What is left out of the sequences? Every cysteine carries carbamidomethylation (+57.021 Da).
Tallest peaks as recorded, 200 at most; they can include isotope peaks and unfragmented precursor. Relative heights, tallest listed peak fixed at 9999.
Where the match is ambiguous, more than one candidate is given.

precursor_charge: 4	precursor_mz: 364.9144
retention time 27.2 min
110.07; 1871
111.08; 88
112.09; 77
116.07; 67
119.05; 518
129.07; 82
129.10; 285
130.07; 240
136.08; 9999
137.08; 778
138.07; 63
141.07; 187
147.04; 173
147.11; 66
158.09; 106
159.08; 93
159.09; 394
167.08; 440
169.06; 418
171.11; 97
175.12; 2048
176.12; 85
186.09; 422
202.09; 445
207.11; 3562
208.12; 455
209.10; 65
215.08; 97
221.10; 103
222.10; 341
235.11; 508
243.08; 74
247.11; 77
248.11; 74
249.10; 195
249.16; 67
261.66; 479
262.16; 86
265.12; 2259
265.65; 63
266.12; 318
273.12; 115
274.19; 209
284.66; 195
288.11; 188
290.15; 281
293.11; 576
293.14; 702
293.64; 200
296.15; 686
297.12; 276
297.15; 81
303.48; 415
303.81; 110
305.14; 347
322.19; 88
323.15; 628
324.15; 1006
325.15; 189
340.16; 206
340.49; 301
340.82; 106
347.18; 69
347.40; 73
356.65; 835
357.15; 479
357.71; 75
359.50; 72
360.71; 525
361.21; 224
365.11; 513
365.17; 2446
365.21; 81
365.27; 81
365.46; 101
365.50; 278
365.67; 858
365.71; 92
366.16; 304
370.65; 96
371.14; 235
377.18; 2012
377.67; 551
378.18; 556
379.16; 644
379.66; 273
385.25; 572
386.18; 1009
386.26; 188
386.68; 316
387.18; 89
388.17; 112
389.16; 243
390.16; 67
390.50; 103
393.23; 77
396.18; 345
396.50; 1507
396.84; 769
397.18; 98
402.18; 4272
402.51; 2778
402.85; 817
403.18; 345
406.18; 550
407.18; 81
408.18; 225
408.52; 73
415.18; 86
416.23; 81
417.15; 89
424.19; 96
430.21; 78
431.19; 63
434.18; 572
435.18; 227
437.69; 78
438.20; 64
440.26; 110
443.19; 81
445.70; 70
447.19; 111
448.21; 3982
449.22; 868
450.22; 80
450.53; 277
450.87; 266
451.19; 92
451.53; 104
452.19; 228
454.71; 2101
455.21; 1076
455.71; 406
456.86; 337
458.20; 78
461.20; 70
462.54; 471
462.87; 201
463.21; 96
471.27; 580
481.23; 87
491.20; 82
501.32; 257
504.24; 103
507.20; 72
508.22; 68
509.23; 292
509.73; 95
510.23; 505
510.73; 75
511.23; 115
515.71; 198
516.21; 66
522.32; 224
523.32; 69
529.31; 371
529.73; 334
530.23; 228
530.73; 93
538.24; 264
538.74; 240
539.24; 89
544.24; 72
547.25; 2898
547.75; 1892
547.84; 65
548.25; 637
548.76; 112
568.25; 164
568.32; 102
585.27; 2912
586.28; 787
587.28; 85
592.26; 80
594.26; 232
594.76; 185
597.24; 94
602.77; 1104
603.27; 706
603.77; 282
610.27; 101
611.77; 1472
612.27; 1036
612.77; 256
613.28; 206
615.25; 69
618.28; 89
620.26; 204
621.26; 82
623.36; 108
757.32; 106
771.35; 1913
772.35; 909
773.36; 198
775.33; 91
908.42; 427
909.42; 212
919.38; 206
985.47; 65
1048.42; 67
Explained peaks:
mz,ion
175.12,y1 +R
290.15,y2 +D
377.18,y3 +S
448.21,y4 +A
585.27,y5 +H
293.14,y5++
771.35,y6 +W
386.18,y6++
454.71,y7++ +H
303.48,y7+++
547.25,y9++ +GQ
611.77,y10++ +E
408.18,y10+++
462.54,y11+++ +Y
235.11,b2 +AY
158.09,y1-NH3
273.12,y2-NH3
430.21,y4-H2O
568.25,y5-NH3
377.67,y6-NH3++
445.70,y7-H2O++
510.23,y8-NH3++
538.24,y9-H2O++
538.74,y9-NH3++
602.77,y10-H2O++
207.11,a2
141.07,int AS-H2O
159.08,int AS
186.09,int GQ
209.10,int HA
265.12,int YE-CO
293.11,int YE
296.15,int HW-CO
323.15,int GQH
324.15,int HW
452.19,int EGQH
509.23,int GQHW
110.07,immonium H
112.09,immonium R-NH3
136.08,immonium Y
159.09,immonium W
111.08,immonium H 13C
137.08,immonium Y 13C
176.12,y1 13C
208.12,a2 13C
266.12,int YE-CO 13C
293.64,y5++ 13C
297.15,int HW-CO 13C
303.81,y7+++ 13C
325.15,int HW 13C
386.68,y6++ 13C
387.18,y6++ 13C2
408.52,y10+++ 13C
449.22,y4 13C
455.21,y7++ 13C
462.87,y11+++ 13C
463.21,y11+++ 13C2
510.73,y8-NH3++ 13C
539.24,y9-NH3++ 13C
547.75,y9++ 13C
548.25,y9++ 13C2
548.76,y9++ 13C3
586.28,y5 13C
587.28,y5 13C2
603.27,y10-H2O++ 13C
603.77,y10-H2O++ 13C2
612.27,y10++ 13C
612.77,y10++ 13C2
613.28,y10++ 13C3
772.35,y6 13C
773.36,y6 13C2
Best hit: AYEGQHWHASDR, probability 99%
PTMs: none
Chemical formula: C63H85N21O20
Explained intensity: 62%
Protein's organism: Homo sapiens
Neutral mass: 1455.628 Da

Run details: The sample originates from Homo sapiens. Note that fragmentation was by HCD.